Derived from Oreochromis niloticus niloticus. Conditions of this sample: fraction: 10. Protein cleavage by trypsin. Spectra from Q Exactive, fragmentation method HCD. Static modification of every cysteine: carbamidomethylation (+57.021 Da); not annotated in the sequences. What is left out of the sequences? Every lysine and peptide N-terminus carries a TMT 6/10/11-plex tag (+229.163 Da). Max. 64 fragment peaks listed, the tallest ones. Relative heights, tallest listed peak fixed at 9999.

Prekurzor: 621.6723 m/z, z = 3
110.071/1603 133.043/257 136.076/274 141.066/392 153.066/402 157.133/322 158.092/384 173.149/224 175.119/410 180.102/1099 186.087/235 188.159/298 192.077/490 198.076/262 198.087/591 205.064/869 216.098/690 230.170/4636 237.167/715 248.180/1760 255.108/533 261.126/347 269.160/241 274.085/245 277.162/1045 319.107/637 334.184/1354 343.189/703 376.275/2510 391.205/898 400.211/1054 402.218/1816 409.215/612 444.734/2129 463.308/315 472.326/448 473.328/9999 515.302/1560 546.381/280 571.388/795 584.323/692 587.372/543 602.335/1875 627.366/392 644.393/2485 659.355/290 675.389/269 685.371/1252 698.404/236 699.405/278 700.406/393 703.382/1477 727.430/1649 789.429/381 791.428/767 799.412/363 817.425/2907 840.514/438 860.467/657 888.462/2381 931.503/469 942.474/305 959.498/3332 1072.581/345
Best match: GDLSTNAAIM[+15.9949]GNPK
Confidence in the match: 99%
Theoretical neutral mass: 1861.9973 Da
Share of listed intensity explained: 71%
Organism: Oreochromis niloticus
Measured neutral mass: 1861.995 Da
Cleavage: one end was not made by the enzyme
Ions assigned: 376.275 y1, 473.328 y2, 237.167 y2^2, 587.372 y3, 644.393 y4, 791.428 y5, 402.218 b2, 515.302 b3, 602.335 b4, 703.382 b5, 817.425 b6, 888.462 b7, 959.498 b8, 1072.581 b9, 627.366 y4-17, 727.430 y5-64, 840.514 y6-64, 584.323 b4-18, 685.371 b5-18, 799.412 b6-18, 942.474 b8-17, 675.389 a5, 789.429 a6, 860.467 a7, 931.503 a8, 158.092 int. NA-28, 186.087 int. NA, 198.087 int. TN-18, 205.064 int. M[+15.9949]G, 216.098 int. TN, 261.126 int. IM[+15.9949], 319.107 int. M[+15.9949]GN, 230.170 whole tag